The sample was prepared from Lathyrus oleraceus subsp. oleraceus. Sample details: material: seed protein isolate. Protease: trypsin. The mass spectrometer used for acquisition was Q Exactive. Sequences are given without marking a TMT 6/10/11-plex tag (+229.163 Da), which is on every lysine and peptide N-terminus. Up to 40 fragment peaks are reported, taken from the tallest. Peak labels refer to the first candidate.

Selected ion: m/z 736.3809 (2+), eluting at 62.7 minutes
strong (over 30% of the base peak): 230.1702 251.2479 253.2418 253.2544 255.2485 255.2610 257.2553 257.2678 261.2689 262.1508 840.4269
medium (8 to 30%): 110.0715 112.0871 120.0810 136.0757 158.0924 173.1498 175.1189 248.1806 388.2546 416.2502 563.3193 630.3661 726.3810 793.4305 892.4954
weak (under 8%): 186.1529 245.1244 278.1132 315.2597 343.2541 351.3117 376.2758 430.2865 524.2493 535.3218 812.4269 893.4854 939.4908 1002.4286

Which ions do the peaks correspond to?
175.12	y1
262.15	y2
416.25	b1
563.32	b2
726.38	b3
840.43	b4
939.49	b5
158.09	y1-NH3
245.12	y2-NH3
388.25	a1
535.32	a2
812.43	a4
524.25	int(FYNV)
112.09	imm R-NH3
120.08	imm F
136.08	imm Y
230.17	intact tag

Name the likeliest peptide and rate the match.
WFYNVVGDSR [confident]